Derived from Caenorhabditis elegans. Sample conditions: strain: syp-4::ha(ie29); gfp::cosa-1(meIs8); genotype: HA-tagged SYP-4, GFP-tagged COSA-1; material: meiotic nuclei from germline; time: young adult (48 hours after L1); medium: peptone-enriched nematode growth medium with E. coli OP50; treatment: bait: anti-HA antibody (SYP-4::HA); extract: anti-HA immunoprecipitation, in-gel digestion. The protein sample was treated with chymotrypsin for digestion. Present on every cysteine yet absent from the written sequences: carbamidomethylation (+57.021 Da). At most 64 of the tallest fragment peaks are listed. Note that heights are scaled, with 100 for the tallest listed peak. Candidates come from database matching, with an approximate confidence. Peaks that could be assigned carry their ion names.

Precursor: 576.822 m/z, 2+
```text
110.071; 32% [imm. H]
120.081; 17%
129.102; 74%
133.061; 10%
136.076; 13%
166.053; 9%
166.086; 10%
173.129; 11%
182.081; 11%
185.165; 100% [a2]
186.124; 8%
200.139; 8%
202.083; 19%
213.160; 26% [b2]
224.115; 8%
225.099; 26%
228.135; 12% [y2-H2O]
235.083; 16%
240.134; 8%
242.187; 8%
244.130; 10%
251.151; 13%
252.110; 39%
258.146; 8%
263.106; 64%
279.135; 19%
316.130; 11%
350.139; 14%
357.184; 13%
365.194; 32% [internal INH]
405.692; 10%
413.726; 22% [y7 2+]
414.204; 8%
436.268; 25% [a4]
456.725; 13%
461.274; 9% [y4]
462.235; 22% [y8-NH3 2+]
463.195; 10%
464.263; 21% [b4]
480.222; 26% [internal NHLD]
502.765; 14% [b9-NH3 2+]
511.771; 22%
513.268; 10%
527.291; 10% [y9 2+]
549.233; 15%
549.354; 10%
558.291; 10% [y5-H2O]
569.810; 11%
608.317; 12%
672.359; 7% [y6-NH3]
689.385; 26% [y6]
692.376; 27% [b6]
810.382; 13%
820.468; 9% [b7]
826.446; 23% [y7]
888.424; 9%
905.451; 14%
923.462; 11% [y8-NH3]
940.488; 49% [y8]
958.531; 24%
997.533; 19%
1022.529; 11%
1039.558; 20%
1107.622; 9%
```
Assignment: VINHLDKSNL
Estimated probability: 99%
PTMs: none | Molecular formula: C50H85N15O16 | Bonds covered: 6 of 9 | Neutral mass: 1151.629 Da | Stretches of unproven order: L5-D6, S8-L10